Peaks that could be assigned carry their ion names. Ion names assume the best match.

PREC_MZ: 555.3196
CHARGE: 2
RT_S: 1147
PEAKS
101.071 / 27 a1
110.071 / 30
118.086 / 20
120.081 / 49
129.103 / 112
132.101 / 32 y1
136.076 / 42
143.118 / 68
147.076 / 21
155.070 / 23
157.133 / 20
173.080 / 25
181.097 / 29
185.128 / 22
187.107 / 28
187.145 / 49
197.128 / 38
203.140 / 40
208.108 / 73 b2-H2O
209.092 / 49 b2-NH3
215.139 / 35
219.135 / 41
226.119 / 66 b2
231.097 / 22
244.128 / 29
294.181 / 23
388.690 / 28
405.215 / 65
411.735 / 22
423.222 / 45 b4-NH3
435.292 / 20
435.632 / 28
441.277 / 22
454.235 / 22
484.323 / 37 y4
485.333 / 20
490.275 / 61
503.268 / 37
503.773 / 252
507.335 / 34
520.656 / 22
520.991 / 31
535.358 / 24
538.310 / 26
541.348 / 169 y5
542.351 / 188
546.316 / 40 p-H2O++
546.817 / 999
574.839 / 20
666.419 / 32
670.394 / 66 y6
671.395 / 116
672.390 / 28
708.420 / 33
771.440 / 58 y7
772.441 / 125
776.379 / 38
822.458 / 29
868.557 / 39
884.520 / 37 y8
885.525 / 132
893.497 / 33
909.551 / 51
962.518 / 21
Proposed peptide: QPLTEGPRVI (confidence 99%)
Modifications: none
Formula: C49H84N14O15
Mass error: +0.5 ppm
Matched intensity: 17%

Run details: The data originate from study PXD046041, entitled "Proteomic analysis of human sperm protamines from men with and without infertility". Organism(s): Homo sapiens. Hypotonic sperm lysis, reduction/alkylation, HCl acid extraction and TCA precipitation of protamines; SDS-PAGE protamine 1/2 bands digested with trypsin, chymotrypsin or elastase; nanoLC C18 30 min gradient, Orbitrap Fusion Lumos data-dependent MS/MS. Recorded for this sample: material: sperm; extract: acid-extracted protamines, gel bands of protamine 1 and 2. Peptides were generated by digestion with trypsin. The measurements were made on Orbitrap Fusion Lumos.